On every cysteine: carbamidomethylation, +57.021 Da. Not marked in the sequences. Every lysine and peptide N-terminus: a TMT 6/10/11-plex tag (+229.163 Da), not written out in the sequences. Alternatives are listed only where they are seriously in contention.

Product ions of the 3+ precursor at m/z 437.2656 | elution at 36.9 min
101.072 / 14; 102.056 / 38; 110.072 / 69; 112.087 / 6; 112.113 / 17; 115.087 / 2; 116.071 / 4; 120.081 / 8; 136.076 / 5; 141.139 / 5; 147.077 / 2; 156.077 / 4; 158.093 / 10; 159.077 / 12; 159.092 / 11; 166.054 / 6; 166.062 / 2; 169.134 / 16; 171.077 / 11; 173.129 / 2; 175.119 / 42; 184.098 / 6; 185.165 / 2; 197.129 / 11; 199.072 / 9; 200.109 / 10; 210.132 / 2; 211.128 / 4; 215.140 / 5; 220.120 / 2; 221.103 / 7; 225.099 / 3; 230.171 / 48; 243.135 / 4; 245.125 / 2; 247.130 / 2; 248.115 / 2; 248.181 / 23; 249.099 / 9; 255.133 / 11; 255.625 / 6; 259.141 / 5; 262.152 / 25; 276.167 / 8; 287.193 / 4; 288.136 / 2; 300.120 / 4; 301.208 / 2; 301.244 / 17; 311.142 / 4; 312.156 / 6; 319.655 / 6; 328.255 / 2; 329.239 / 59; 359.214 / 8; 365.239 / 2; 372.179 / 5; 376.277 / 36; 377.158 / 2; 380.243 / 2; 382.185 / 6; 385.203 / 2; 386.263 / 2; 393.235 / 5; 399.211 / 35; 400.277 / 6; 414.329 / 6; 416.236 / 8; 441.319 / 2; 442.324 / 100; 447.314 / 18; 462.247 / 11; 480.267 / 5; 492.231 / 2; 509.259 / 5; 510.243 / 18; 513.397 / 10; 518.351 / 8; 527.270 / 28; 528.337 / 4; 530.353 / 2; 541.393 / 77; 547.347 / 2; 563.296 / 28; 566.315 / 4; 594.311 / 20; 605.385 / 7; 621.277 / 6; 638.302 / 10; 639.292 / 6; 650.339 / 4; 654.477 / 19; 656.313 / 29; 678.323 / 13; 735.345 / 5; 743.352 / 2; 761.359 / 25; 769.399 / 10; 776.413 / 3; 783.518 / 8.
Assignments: [(175.12, "y1"), (262.15, "y2"), (399.21, "y3"), (200.11, "y3²⁺"), (527.27, "y4"), (656.31, "y5"), (769.40, "y6"), (385.20, "y6²⁺"), (329.24, "b1"), (442.32, "b2"), (541.39, "b3"), (654.48, "b4"), (783.52, "b5"), (158.09, "y1-NH3"), (245.13, "y2-NH3"), (382.19, "y3-NH3"), (509.26, "y4-H2O"), (510.24, "y4-NH3"), (255.13, "y4-H2O²⁺"), (255.63, "y4-NH3²⁺"), (638.30, "y5-H2O"), (639.29, "y5-NH3"), (319.66, "y5-H2O²⁺"), (301.24, "a1"), (414.33, "a2"), (513.40, "a3"), (215.14, "internal-LE-CO"), (225.10, "internal-HS"), (243.14, "internal-LE"), (101.07, "imm Q"), (102.06, "imm E"), (110.07, "imm H"), (112.09, "imm R-NH3"), (230.17, "whole tag")]
Ranked matches:
* VLVLEQHSR - confident, 99%
Mass error: +2.5 ppm
Bond coverage: 8 of 8
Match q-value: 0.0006
Protein: All-trans-retinol 13,14-reductase (RETSAT, A0A669E9Z1)
Residues: 89-97
Species: Oreochromis niloticus
Measured neutral mass: 1308.775 Da
Residues the ladder does not order: none

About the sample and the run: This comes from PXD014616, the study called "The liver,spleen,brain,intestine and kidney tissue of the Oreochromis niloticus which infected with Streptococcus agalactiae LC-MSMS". The sample under study is from Oreochromis niloticus niloticus. Tissue lysis in urea/SDS, reduction, alkylation, trypsin digestion, TMT labelling, pooling, high-pH reversed-phase fractionation, then nanoLC C18 with Q Exactive MS/MS (m/z 350-1300). The protein sample was treated with trypsin for digestion. Which instrument and fragmentation? Q Exactive and HCD.